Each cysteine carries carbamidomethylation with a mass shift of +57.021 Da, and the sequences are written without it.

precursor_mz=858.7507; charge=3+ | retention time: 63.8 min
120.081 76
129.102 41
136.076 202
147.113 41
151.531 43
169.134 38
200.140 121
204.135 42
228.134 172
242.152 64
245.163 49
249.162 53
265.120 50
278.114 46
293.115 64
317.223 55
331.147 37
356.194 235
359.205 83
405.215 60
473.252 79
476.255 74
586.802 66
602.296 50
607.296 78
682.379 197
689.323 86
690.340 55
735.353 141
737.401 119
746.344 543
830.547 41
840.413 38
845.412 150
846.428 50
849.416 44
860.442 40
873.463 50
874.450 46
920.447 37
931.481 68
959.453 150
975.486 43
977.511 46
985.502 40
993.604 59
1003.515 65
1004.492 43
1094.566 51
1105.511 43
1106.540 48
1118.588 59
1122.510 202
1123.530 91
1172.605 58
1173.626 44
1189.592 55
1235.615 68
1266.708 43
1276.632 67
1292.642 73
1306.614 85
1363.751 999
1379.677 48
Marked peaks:
359.205 y3
473.252 y4
602.296 y5
689.323 y6
746.344 y7
845.412 y8
959.453 y9
1122.510 y10
1235.615 y11
1292.642 y12
1379.677 y13
690.340 y13²⁺
920.447 y17²⁺
405.215 b3
476.255 b4
607.296 b5
735.353 b6
931.481 b8
1105.511 y10-NH3
975.486 y18-H2O²⁺
249.162 a2
331.147 internal QAM
136.076 Y immonium
Candidates: {"LYQAMQPVYTSGIYNVGSENPSR": "confident, 99%"}
Theoretical neutral mass: 2573.2220 Da
Cleavages seen: 16 of 22
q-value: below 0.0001
Source protein: Tensin-3 (Tns3, Q5SSZ5)
Taxon: Mus musculus

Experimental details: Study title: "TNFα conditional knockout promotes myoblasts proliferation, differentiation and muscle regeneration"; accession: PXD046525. Sample species: Mus musculus. Conditions of this sample: material: primary myoblasts; genotype: floxed control (Tnf flox); time: 2 days differentiation; extract: cytoplasmic protein fraction. Cleavage enzyme: trypsin. Spectra were recorded on Orbitrap Exploris 480 using HCD fragmentation.